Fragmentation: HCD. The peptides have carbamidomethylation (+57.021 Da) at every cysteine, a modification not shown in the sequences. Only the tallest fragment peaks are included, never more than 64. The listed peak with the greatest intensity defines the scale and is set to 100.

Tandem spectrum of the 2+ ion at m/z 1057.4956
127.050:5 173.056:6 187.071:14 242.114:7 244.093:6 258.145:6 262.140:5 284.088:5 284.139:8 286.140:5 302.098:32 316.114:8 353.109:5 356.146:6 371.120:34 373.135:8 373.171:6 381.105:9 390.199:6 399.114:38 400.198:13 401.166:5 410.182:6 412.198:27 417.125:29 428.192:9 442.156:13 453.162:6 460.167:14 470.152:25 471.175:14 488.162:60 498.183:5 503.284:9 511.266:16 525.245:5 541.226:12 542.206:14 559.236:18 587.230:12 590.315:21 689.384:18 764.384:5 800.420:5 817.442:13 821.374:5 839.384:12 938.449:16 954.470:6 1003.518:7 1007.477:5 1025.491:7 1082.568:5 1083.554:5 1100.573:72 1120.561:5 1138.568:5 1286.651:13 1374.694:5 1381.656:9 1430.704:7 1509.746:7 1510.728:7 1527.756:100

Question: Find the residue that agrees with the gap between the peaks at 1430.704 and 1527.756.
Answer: The match is proline (P): gap 97.052, residue mass 97.053.

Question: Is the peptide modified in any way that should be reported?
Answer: Yes, the peptide has deamidation on N1.

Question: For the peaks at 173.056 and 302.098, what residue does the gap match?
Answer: They sit 129.042 apart, and that matches glutamate (E) (residue mass 129.043).

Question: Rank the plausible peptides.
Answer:
1) N(+0.98)GEDAVPGSWPWQVSLQDK	0.99

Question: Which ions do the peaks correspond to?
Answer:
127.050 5 unknown
173.056 6 b(2)+
187.071 14 int. GE
242.114 7 int. PGS
244.093 6 int. QD
258.145 6 unknown
262.140 5 y(2)+
284.088 5 b(3)-H2O+
284.139 8 int. WP
286.140 5 int. DAV
302.098 32 b(3)+
316.114 8 int. EDA
353.109 5 unknown
356.146 6 unknown
371.120 34 unknown
373.135 8 int. GEDA
373.171 6 y(3)-NH3+
381.105 9 unknown
390.199 6 y(3)+
399.114 38 b(4)-H2O+
400.198 13 unknown
401.166 5 unknown
410.182 6 unknown
412.198 27 int. PWQ
417.125 29 b(4)+
428.192 9 int. PGSW
442.156 13 unknown
453.162 6 unknown
460.167 14 a(5)+
470.152 25 b(5)-H2O+
471.175 14 unknown
488.162 60 b(5)+
498.183 5 unknown
503.284 9 y(4)+
511.266 16 int. PWQV
525.245 5 int. PGSWP
541.226 12 unknown
542.206 14 unknown
559.236 18 a(6)+
587.230 12 b(6)+
590.315 21 y(5)+
689.384 18 y(6)+
764.384 5 y(13)++
800.420 5 y(7)-NH3+
817.442 13 y(7)+
821.374 5 unknown
839.384 12 unknown
938.449 16 unknown
954.470 6 unknown
1003.518 7 y(8)+
1007.477 5 unknown
1025.491 7 unknown
1082.568 5 y(9)-H2O+
1083.554 5 y(9)-NH3+
1100.573 72 y(9)+
1120.561 5 unknown
1138.568 5 unknown
1286.651 13 y(10)+
1374.694 5 unknown
1381.656 9 unknown
1430.704 7 y(12)+
1509.746 7 y(13)-H2O+
1510.728 7 y(13)-NH3+
1527.756 100 y(13)+